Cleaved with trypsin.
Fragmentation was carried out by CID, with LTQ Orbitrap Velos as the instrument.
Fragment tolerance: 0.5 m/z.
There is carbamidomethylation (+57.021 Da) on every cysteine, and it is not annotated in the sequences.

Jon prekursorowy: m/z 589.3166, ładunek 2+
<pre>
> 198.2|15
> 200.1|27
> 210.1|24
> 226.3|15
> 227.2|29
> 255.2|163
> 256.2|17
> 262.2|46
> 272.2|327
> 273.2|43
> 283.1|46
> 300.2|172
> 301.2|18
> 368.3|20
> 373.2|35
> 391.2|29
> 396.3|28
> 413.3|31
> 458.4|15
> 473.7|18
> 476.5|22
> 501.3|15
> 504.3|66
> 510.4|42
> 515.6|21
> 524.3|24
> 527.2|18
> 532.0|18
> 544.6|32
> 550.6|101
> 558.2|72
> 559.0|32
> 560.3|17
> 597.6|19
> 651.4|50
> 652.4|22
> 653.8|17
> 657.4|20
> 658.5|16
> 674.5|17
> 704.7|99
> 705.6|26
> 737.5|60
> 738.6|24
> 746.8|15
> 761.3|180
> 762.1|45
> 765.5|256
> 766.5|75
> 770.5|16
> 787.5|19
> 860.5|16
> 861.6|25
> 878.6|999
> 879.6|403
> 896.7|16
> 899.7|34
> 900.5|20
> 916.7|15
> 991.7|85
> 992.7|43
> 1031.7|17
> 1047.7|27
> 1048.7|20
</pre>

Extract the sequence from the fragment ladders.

From precursor m/z 589.3166 and charge 2+, the neutral mass comes to 1176.619 Da.

y series (read from the C-terminus; start 19.018, water plus a proton):
y2 262.2: +243.2 = a gap (could be D + K/Q, or E + N, or G + W, or R + S, in either order)
y3 391.2: +129.0 = E
y4 504.3: +113.1 = L/I
y5 651.4: +147.1 = F
y6 765.5: +114.1 = N
y7 878.6: +113.1 = L/I
y8 991.7: +113.1 = L/I
Delta (MH+ - last y): 185.9 = W

b ladder from the N-terminus, baseline proton = 1.007:
b2 300.2: +299.2 = a gap (could be L/I + W, in either order)
b3 413.3: +113.1 = L/I
b 787.5: +374.2 = a stretch that the mass alone does not identify
Delta mass, final b ion to full peptide (MH+ minus water): 372.1 = a gap consistent with W + W

The steps fix WLLNFLE[243.2], where a mass stands for residues that they leave open. L is written for L/I.

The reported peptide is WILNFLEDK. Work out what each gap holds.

243.2 = DK (calculated 243.122)
Total: 1176.618 Da calculated, 1176.619 Da from the precursor.

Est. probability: 99%
Fragment annotation: [(878.6, "y7"), (879.6, "y7+i"), (272.2, "a2"), (765.5, "y6"), (300.2, "b2"), (991.7, "y8"), (766.5, "y6+i"), (504.3, "y4"), (651.4, "y5"), (262.2, "y2"), (992.7, "y8+i"), (510.4, "b4-17"), (373.2, "y3-18"), (899.7, "b7-17"), (413.3, "b3"), (391.2, "y3"), (396.3, "b3-17"), (861.6, "y7-17"), (652.4, "y5+i"), (900.5, "b7-17+i"), (787.5, "b6")]